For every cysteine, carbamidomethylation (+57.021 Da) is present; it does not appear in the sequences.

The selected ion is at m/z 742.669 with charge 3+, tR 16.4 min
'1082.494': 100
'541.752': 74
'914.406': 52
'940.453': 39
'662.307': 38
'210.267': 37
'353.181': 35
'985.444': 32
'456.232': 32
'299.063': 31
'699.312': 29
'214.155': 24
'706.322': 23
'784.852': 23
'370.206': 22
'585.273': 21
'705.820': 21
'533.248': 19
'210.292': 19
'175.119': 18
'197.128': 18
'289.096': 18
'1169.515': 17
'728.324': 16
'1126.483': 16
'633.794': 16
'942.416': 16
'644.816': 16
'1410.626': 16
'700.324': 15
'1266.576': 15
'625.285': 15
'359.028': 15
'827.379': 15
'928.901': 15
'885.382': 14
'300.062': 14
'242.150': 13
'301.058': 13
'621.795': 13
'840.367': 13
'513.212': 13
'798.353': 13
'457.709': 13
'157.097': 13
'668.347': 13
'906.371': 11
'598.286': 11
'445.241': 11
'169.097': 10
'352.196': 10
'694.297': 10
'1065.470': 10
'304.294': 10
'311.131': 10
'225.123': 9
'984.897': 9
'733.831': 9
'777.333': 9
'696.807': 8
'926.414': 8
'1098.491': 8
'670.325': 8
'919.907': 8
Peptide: QLQCQSASGPSPASQNEGSHR - 99%
Molecular formula: C87H140N32O35S
Protein match: Uncharacterized protein (TGGT1_255300, S7V2F7)
Organism: Toxoplasma gondii
Precursor neutral mass: 2224.985 Da
Order not fixed by the main ion series: Q1-L2, C4-Q5, S6-A7, G18-H20
Assigned peaks: 169.097 PA internal, 175.119 y(1), 214.155 a(2), 225.123 b(2)-NH3, 242.150 b(2), 289.096 QC internal, 352.196 b(3)-H2O, 353.181 b(3)-NH3, 370.206 b(3), 456.232 y(4), 457.709 y(8)++, 513.212 b(4)-NH3, 533.248 y(10)-NH3++, 541.752 y(10)++, 585.273 y(5), 625.285 y(12)-NH3++, 633.794 y(12)++, 662.307 y(13)++, 696.807 y(14)-H2O++, 699.312 y(6), 705.820 y(14)++, 706.322 y(14)++ M+1, 784.852 y(16)++, 798.353 b(7)-H2O, 827.379 y(7), 840.367 y(17)-NH3++, 885.382 b(8)-H2O, 914.406 y(8), 919.907 y(18)-H2O++, 928.901 y(18)++, 942.416 b(9)-H2O, 985.444 y(9), 1065.470 y(10)-NH3, 1082.494 y(10), 1126.483 b(11)-H2O, 1169.515 y(11), 1266.576 y(12), 1410.626 y(14)

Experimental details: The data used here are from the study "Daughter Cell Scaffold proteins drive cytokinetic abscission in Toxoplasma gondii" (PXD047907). The sample material stems from Toxoplasma gondii GT1. Experimental condition: material: tachyzoites. Peptides were produced with trypsin as the protease. Measurements were performed with Q Exactive as the instrument.